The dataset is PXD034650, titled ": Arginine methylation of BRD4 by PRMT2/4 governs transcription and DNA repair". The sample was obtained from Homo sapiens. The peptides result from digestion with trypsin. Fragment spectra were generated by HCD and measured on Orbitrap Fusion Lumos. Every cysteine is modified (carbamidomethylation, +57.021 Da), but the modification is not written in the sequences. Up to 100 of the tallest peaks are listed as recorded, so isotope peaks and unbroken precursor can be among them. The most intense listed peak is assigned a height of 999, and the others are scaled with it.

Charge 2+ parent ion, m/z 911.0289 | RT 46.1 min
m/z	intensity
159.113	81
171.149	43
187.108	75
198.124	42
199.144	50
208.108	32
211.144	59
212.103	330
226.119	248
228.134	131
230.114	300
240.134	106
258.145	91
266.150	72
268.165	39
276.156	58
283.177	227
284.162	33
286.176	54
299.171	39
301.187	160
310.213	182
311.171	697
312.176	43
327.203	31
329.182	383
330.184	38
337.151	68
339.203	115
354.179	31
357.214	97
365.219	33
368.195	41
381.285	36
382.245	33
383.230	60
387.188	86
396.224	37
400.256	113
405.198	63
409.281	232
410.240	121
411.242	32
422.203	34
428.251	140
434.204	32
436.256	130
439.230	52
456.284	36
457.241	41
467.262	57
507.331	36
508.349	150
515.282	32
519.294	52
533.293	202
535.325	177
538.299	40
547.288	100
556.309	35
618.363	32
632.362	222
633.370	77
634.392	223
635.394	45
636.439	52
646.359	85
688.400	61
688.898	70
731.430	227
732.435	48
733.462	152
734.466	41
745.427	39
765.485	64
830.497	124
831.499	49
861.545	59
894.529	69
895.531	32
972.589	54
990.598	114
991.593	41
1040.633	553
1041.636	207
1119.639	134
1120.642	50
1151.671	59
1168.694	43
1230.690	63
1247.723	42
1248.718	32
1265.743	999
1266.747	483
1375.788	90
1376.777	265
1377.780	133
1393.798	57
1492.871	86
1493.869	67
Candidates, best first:
  AASVVQPQPLVVVKEEK (prob. 0.99)
Mods: none
Calculated mass: 1820.0407 Da
Precursor mass error: +1.4 ppm
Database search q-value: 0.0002
Protein: Bromodomain-containing protein 4 (BRD4, O60885)
Residues: 1098-1114
Measured neutral mass: 1820.043 Da
Order not fixed by the main ion series: A1-S3, P9-L10, E16-K17
Identified fragments:
ion	m/z
int(SV-CO)	159.11
int(VV-CO)	171.15
int(SV)	187.11
int(QP-CO)	198.12
int(VV)	199.14
int(PL)	211.14
b3-H2O	212.10
int(QP)	226.12
int(VQ)	228.13
b3	230.11
y2-H2O	258.15
int(SVV-H2O)	268.17
y2	276.16
int(SVV)	286.18
a4	301.19
int(PLV)	310.21
b4-H2O	311.17
b4-H2O 13C	312.18
int(VVQ)	327.20
b4	329.18
b4 13C	330.18
int(QPL)	339.20
int(QPQ)	354.18
int(VKE)	357.21
y3-H2O	387.19
a5	400.26
y3	405.20
int(PLVV)	409.28
b5-H2O	410.24
b5-H2O 13C	411.24
b5	428.25
int(PQPL)	436.26
int(VVKE)	456.28
int(PLVVV)	508.35
y4-H2O	515.28
y4	533.29
int(PQPLV)	535.33
b6-H2O	538.30
b6	556.31
y5	632.36
y5 13C	633.37
int(PQPLVV)	634.39
int(PQPLVV) 13C	635.39
y12-H2O²⁺	688.40
y12-NH3²⁺	688.90
y6	731.43
y6 13C	732.44
y7	830.50
y7 13C	831.50
y9	1040.63
y9 13C	1041.64
y10-NH3	1151.67
y10	1168.69
y11	1265.74
y11 13C	1266.75
y12-H2O	1375.79
y12-NH3	1376.78
y12-NH3 13C	1377.78
y12	1393.80
y13	1492.87
y13 13C	1493.87